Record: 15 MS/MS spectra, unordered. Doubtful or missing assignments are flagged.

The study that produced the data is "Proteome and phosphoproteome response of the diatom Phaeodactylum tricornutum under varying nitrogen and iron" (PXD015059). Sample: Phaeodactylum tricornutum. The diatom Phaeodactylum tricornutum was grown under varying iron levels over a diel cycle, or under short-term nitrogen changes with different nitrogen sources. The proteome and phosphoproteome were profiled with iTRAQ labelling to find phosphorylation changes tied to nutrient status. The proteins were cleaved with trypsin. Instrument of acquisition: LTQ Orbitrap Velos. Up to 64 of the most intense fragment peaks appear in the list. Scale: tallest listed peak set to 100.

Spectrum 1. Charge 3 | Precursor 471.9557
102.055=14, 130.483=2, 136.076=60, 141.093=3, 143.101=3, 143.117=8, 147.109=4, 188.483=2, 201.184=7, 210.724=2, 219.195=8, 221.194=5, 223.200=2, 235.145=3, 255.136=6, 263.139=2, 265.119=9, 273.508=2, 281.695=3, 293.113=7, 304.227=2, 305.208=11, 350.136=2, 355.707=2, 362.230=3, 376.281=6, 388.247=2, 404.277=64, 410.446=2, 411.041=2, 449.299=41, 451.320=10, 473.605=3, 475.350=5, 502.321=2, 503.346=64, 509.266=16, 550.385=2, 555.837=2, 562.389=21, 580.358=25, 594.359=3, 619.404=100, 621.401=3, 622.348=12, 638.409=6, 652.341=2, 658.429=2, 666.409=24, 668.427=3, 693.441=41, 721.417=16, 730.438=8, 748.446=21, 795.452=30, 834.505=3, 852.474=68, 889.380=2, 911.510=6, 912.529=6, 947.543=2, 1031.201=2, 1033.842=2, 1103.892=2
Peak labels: 451.320: y_1 +K(itraq8); 580.358: y_2 +E; 693.441: y_3 +L; 362.230: b_1 +(itraq8)-G; 509.266: b_2 +M(ox); 622.348: b_3 +L; 721.417: b_4 +V; 834.505: b_5 +L; 388.247: y_4-NH3^2; 594.359: a_3; 102.055: imm E; 305.208: cleaved tag
Peptide matches:
#1 (itraq8)-GM(ox)LVLEK(itraq8), probability 90%
Elemental formula: C49[13C]14H112N14[15N]2O17S
Error: -4.9 ppm
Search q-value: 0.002
From protein: NAD(P) transhydrogenase, mitochondrial (PHATRDRAFT_23552, B7GC36)
Location: 409-415
Residues the ladder does not order: none

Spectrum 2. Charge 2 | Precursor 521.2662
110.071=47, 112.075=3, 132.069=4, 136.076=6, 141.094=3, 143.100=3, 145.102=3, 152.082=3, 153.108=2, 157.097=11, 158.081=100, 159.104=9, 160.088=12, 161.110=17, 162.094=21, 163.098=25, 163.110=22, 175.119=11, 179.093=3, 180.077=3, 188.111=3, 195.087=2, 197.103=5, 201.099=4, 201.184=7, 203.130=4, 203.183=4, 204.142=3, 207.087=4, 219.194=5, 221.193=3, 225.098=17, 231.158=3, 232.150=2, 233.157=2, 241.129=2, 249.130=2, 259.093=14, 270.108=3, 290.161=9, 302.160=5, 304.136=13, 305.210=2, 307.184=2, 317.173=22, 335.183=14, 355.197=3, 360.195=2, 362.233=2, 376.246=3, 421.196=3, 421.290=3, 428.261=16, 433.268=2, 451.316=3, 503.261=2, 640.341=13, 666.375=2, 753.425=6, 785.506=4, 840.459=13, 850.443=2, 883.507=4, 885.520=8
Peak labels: no ion series assigned
Peptide matches: no confident match

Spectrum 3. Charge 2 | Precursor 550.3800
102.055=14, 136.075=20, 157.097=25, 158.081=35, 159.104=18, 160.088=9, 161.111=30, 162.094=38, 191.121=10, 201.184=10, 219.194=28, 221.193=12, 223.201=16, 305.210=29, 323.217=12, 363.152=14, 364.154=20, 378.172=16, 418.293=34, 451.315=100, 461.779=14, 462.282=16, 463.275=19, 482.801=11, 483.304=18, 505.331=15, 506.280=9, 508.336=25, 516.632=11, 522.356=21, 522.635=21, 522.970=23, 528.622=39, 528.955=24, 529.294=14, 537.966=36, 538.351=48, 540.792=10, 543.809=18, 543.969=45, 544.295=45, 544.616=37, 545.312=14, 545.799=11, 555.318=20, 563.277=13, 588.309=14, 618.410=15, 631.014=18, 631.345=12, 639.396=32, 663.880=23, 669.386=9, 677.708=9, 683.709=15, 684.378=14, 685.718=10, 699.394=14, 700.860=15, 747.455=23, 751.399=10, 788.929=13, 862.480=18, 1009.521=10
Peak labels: no ion series assigned
Peptide matches: none found

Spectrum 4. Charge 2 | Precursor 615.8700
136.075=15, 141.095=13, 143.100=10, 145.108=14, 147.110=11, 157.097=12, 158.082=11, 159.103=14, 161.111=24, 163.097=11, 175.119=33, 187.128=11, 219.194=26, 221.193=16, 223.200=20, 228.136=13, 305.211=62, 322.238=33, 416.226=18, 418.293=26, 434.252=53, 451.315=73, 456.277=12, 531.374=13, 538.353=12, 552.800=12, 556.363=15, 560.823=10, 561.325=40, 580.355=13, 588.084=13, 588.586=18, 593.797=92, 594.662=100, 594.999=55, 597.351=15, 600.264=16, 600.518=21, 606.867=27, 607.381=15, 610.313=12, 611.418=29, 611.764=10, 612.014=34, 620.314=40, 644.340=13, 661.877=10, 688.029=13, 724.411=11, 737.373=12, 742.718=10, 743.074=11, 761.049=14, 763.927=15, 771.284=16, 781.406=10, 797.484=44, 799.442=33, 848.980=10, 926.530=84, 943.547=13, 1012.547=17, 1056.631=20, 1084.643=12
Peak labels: 175.119: y_1 +R; 611.418: y_5; 797.484: y_7 +GE; 434.252: b_1 +(itraq8)-E; 620.314: b_3 +GE; 943.547: b_6 +PLI; 1056.631: b_7 +L; 606.867: prec-H2O^2; 305.211: cleaved tag
Peptide matches:
#1 (itraq8)-EGEPLILR, probability 30%
#2 other, probability 70%

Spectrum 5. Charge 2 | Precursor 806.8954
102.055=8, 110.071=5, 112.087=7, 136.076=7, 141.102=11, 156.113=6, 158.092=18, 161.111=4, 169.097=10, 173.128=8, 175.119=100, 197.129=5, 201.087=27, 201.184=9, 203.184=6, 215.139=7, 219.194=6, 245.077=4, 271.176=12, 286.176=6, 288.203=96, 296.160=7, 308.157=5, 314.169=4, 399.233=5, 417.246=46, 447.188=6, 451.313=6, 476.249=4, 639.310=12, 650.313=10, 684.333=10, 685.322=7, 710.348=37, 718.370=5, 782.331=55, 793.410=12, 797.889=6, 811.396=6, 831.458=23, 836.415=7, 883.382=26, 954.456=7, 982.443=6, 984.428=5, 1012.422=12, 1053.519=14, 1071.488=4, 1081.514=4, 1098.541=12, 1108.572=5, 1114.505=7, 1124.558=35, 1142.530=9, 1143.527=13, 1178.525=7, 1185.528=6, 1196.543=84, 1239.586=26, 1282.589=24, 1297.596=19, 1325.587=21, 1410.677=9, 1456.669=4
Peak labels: 175.119: y_1 +R; 288.203: y_2 +L; 417.246: y_3 +E; 1081.514: b_7; 1196.543: b_8 +D; 1325.587: b_9 +E; 158.092: y_1-NH3; 271.176: y_2-NH3; 399.233: y_3-H2O; 1178.525: b_8-H2O; 1297.596: a_9; 797.889: prec-H2O^2; 245.077: int(DE); 102.055: imm E; 112.087: imm R-NH3
Peptide matches:
#1 (itraq8)-EDGTARM(ox)DELR, probability 35%
#2 other, probability 65%

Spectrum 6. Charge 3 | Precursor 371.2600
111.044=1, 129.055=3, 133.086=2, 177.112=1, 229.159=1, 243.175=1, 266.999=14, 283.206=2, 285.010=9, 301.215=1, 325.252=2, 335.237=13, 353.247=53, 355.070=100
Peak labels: no ion series assigned
Peptide matches: no confident match

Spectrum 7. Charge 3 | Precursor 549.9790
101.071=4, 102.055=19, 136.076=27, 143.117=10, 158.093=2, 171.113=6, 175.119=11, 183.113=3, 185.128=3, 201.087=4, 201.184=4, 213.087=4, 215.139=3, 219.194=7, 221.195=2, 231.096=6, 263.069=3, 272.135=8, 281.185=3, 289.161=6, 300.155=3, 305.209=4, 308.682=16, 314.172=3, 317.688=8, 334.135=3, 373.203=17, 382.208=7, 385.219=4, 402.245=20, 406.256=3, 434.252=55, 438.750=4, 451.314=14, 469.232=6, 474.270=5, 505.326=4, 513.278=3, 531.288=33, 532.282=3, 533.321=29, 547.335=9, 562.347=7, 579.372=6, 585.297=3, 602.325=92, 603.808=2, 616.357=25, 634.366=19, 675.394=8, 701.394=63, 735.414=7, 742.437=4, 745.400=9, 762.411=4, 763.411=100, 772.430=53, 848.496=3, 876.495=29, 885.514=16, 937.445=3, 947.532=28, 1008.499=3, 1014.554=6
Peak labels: 175.119: y_1 +R; 289.161: y_2 +N; 402.245: y_3 +L; 434.252: b_1 +(itraq8)-E; 533.321: b_2 +V; 634.366: b_3 +T; 763.411: b_4 +E; 876.495: b_5 +L; 947.532: b_6 +A; 158.093: y_1-NH3; 272.135: y_2-NH3; 385.219: y_3-NH3; 513.278: y_4-NH3; 616.357: b_3-H2O; 745.400: b_4-H2O; 406.256: a_1; 505.326: a_2; 735.414: a_4; 848.496: a_5; 143.117: int(AV-CO); 171.113: int(AV); 185.128: int(LA); 213.087: int(TE-H2O); 231.096: int(TE); 314.172: int(ELA); 101.071: imm Q; 102.055: imm E; 305.209: cleaved tag
Peptide matches:
#1 (itraq8)-EVTELAVAQLNR picked at isotope +1, probability 90%
Elemental formula: C64[13C]7H123N20[15N]O23
Residues the ladder does not order: V7-Q9

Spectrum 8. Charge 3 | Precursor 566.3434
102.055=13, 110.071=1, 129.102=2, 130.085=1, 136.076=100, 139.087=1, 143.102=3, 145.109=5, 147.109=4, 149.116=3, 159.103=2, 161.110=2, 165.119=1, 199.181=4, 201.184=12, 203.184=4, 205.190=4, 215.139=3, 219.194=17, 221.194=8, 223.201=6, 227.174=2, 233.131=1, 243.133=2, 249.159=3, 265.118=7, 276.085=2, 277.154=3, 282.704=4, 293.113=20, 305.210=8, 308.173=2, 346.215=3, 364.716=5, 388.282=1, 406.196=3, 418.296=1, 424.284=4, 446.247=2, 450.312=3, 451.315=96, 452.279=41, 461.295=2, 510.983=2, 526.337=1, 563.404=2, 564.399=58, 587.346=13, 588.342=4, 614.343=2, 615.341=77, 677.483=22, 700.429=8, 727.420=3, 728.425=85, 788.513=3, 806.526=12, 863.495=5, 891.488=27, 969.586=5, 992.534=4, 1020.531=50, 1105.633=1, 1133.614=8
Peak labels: 451.315: y_1 +K(itraq8); 564.399: y_2 +L; 282.704: y_2^2; 677.483: y_3 +L; 806.526: y_4 +E; 969.586: y_5 +Y; 452.279: b_1 +(itraq8)-F; 615.341: b_2 +Y; 728.425: b_3 +I; 891.488: b_4 +Y; 1020.531: b_5 +E; 1133.614: b_6 +L; 788.513: y_4-H2O; 424.284: a_1; 587.346: a_2; 700.429: a_3; 863.495: a_4; 992.534: a_5; 199.181: int(LL-CO); 215.139: int(EL-CO); 227.174: int(LL); 243.133: int(EL); 249.159: int(YI-CO); 265.118: int(YE-CO); 277.154: int(YI); 293.113: int(YE); 406.196: int(IYE); 102.055: imm E; 136.076: imm Y; 305.210: cleaved tag
Peptide matches:
#1 (itraq8)-FYIYELLK(itraq8), probability 95%
Elemental formula: C70[13C]14H129N15[15N]2O19
Error: +1.3 ppm
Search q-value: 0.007
From protein: non-specific serine/threonine protein kinase (CK2_1, B7FS83)
Location: 130-137
Residues the ladder does not order: none

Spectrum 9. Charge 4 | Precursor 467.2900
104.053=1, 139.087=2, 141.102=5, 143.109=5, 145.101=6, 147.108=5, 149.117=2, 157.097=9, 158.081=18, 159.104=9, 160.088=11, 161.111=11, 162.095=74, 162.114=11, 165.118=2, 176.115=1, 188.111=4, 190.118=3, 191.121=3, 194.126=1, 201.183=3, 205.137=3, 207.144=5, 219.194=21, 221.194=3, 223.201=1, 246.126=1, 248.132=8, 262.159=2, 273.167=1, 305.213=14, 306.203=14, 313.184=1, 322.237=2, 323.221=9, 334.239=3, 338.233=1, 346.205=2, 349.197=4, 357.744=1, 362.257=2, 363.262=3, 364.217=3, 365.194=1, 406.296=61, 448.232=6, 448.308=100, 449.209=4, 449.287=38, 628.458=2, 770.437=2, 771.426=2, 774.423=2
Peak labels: no ion series assigned
Peptide matches: unassigned

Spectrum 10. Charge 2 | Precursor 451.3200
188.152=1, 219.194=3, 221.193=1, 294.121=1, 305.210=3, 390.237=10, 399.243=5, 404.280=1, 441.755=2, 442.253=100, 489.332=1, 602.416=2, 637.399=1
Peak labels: no ion series assigned
Peptide matches: no peptide assigned

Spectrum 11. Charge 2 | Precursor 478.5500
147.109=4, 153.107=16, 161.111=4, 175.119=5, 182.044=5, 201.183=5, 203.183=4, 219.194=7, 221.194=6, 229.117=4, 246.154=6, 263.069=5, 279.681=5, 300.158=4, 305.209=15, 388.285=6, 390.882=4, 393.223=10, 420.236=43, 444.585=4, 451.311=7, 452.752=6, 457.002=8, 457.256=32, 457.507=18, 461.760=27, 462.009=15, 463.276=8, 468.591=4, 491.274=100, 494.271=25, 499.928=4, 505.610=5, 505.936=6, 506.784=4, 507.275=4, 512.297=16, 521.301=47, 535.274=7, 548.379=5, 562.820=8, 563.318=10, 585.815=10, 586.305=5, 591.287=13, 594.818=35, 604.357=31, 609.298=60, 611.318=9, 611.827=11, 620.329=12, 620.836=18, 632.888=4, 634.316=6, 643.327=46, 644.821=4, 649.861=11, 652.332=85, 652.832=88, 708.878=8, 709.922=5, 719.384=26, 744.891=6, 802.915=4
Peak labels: no ion series assigned
Peptide matches: unassigned

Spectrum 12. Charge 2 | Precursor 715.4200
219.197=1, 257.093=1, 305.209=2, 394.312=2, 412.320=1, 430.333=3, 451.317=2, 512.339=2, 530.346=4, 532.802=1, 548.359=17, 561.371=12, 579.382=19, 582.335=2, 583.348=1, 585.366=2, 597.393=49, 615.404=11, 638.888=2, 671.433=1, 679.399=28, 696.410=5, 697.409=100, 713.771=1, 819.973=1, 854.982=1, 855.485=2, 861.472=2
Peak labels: no ion series assigned
Peptide matches: none found

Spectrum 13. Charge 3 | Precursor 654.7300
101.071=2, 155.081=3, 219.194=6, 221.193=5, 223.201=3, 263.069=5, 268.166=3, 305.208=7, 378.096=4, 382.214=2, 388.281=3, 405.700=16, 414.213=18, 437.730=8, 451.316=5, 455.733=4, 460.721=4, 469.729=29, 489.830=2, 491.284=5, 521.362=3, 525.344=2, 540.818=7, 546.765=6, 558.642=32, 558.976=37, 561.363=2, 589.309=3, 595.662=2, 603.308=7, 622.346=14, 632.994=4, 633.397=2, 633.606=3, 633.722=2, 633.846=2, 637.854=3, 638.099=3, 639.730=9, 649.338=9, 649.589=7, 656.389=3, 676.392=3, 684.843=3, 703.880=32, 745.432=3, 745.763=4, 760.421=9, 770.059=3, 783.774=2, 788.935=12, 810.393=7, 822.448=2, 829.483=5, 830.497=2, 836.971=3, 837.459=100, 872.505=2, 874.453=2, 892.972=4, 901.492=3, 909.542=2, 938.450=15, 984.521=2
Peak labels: 451.316: y_1 +K(itraq8); 984.521: y_6; 489.830: b_3^2 +(itraq8)-K(itraq8)QI; 525.344: b_4^2 +A; 656.389: b_6^2 +FD; 633.397: y_3-H2O; 101.071: imm Q; 305.208: cleaved tag
Peptide matches:
#1 (itraq8)-K(itraq8)QIAFDEAK(itraq8), probability 30%
#2 other, probability 70%

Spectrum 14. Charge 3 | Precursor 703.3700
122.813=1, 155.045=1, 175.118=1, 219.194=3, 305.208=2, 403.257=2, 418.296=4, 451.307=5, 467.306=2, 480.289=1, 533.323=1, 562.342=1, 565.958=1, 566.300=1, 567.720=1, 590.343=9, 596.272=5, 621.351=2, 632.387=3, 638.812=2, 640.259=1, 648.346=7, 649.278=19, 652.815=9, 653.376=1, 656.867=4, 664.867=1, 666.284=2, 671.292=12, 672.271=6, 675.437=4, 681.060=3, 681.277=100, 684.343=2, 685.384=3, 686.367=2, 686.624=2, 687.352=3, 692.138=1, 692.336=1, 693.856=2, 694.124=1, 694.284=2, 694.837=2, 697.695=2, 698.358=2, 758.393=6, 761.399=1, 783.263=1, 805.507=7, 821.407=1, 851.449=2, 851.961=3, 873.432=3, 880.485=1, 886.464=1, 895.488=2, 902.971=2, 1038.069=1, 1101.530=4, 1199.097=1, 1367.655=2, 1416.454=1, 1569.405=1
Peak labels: no ion series assigned
Peptide matches: no peptide assigned

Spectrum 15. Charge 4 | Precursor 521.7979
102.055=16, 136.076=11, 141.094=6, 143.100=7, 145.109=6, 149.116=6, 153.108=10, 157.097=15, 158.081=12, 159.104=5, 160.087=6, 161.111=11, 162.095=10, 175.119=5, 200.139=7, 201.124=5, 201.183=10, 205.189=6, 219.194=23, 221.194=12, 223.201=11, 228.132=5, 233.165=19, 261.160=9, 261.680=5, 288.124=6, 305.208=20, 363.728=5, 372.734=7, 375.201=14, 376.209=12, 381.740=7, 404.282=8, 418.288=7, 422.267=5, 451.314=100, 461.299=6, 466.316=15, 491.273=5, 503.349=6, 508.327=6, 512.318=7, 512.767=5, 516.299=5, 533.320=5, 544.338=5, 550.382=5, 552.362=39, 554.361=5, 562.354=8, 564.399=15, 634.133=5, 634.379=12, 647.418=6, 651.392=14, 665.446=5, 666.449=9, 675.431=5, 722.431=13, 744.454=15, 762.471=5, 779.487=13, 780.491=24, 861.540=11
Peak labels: 451.314: y_1 +K(itraq8); 261.680: y_2^2 +A; 651.392: y_3 +E; 722.431: y_4 +A; 404.282: b_1 +(itraq8)-V; 461.299: b_2 +G; 562.354: b_3 +T; 675.431: b_4 +L; 762.471: b_5 +S; 861.540: b_6 +V; 634.379: y_3-NH3; 544.338: b_3-H2O; 744.454: b_5-H2O; 102.055: imm E
Peptide matches:
#1 (itraq8)-VGTLSVVGESEAEAK(itraq8), probability 99%
Elemental formula: C76[13C]14H154N22[15N]2O31
Error: +0.1 ppm
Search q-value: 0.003
From protein: Aspartate aminotransferase (PTTT1_LOCUS37466, A0A8J9X9Q8)
Location: 187-201
Residues the ladder does not order: V7-E11